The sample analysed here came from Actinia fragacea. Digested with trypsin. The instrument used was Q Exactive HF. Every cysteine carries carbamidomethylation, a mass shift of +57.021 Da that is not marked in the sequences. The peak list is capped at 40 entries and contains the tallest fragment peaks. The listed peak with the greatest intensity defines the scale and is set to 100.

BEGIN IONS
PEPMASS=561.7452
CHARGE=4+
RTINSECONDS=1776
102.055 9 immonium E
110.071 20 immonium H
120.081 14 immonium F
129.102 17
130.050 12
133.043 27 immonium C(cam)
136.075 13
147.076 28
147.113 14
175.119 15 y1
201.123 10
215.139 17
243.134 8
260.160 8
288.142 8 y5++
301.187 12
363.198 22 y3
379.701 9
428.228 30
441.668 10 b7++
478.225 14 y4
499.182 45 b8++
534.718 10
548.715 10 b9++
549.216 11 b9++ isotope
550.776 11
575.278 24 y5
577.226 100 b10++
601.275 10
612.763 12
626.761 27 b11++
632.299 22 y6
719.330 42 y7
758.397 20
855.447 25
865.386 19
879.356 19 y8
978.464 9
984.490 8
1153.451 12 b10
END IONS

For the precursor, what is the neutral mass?
2242.952 Da, found by subtracting 1.00728 from the m/z and multiplying the difference by 4.

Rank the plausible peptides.
HNCGHFEDVGVICSGPDSTR, almost certain